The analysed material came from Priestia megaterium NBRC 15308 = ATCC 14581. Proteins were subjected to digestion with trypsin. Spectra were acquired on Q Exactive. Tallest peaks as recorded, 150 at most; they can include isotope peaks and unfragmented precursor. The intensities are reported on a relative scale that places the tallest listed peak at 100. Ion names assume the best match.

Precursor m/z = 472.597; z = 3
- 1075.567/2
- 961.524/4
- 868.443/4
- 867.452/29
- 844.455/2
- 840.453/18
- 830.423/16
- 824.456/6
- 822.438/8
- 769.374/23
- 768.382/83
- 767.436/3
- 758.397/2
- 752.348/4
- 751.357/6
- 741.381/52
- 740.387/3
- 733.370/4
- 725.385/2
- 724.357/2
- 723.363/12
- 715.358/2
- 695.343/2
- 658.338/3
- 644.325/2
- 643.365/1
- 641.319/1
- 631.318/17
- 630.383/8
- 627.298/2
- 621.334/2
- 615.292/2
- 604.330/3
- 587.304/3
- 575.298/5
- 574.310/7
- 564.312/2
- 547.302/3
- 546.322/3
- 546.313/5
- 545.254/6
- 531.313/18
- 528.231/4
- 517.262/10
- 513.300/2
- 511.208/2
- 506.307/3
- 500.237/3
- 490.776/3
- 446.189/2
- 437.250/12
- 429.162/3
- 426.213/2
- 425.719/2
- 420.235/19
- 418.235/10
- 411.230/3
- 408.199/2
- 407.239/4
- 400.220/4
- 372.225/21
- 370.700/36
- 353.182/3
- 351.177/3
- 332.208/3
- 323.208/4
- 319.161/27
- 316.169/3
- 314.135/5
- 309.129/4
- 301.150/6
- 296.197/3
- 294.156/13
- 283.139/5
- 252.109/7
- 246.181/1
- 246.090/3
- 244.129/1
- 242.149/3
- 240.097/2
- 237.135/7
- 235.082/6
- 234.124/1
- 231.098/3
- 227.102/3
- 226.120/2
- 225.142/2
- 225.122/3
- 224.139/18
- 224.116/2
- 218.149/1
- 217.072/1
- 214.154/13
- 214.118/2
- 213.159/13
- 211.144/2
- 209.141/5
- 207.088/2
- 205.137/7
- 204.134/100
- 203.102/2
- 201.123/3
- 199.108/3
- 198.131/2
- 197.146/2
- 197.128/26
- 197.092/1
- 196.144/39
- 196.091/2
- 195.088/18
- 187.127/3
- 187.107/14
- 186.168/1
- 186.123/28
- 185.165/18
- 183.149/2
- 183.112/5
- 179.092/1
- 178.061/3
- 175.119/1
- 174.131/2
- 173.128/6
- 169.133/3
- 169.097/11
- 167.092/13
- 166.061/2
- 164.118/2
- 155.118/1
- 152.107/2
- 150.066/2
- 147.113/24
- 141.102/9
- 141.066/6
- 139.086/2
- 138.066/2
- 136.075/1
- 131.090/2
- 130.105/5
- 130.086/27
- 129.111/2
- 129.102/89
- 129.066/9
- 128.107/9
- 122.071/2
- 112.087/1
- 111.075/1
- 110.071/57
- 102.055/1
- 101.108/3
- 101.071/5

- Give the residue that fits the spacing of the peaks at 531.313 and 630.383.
  The spacing comes out at 99.070. That corresponds to valine (V), residue mass 99.068.

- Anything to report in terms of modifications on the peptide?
  None.

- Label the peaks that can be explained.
  - y1 +K, 147.113
- y2 +G, 204.134
- y3 +D, 319.161
- y4 +V, 418.235
- y5 +L, 531.313
- y6 +V, 630.383
- y7 +H, 767.436
- y8 +G, 824.456
- y9 +H, 961.524
- y10 +N, 1075.567
- b2 +QL, 242.149
- y1-H2O, 129.102
- y1-NH3, 130.086
- y2-H2O, 186.123
- y2-NH3, 187.107
- y3-H2O, 301.150
- y4-H2O, 400.220
- y5-H2O, 513.300
- b2-H2O, 224.139
- b2-NH3, 225.122
- b3-H2O, 323.208
- b4-H2O, 437.250
- b5-H2O, 574.310
- b5-NH3, 575.298
- b6-H2O^2+, 316.169
- b7-H2O, 768.382
- b7-NH3, 769.374
- b8-H2O, 867.452
- b8-NH3, 868.443
- b9-H2O^2+, 490.776
- a1, 101.071
- a2, 214.154
- internal HG-CO, 167.092
- internal LV-CO, 185.165
- internal HG, 195.088
- internal HV-CO, 209.141
- internal LV, 213.159
- internal VN, 214.118
- internal NH-CO, 224.116
- internal HV, 237.135
- internal NH, 252.109
- internal GHV, 294.156
- internal NHG, 309.129
- internal VNH, 351.177
- internal GHVL, 407.239
- internal VNHG, 408.199
- internal NHGH, 446.189
- K immonium, 101.108
- H immonium, 110.071
- H immonium 13C, 111.075
- y1-H2O 13C, 130.105
- y1-NH3 13C, 131.090
- internal LV-CO 13C, 186.168
- y2-H2O 13C, 187.127
- internal HG 13C, 196.091
- y2 13C, 205.137
- b2-H2O 13C, 225.142

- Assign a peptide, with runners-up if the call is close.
  QLVNHGHVLVDGK
Confidence: secure
Also possible: n/a

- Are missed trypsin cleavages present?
  No site was missed.